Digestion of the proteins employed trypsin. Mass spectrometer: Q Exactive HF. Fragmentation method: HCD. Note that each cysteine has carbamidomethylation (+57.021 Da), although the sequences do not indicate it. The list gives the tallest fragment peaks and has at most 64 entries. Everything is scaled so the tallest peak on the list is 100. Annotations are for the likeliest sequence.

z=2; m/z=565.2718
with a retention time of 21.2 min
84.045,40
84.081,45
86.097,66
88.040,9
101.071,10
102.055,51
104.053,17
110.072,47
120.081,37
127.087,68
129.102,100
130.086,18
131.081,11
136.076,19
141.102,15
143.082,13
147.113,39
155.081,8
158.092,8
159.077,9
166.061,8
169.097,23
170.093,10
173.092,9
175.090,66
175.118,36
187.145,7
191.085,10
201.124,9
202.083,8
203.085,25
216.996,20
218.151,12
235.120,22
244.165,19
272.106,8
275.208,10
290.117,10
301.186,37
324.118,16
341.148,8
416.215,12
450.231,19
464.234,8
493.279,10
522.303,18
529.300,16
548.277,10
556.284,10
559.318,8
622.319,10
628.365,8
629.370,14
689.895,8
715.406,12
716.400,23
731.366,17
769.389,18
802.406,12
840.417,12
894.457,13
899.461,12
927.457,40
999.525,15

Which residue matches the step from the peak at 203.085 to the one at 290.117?
A gap of 87.032 fits serine (S), residue mass 87.032.

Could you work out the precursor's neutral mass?
1128.529 Da, found by subtracting 1.00728 from the m/z and multiplying the difference by 2.

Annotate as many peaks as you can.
[(147.113, "y1 +K"), (275.208, "y2 +K"), (493.279, "y4 +SM"), (622.319, "y5 +E"), (769.389, "y6 +F"), (840.417, "y7 +A"), (927.457, "y8 +S"), (464.234, "y8++"), (203.085, "b2 +AM"), (290.117, "b3 +S"), (129.102, "y1-H2O"), (130.086, "y1-NH3"), (272.106, "b3-H2O"), (175.090, "a2"), (84.045, "imm E-H2O"), (84.081, "imm K-NH3"), (102.055, "imm E"), (104.053, "imm M"), (120.081, "imm F")]

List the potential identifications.
AMSAFESMKK
Confidence: confident, 99%
Other candidates: n/a

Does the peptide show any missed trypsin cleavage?
The enzyme failed to cut after K9, giving a count of 1.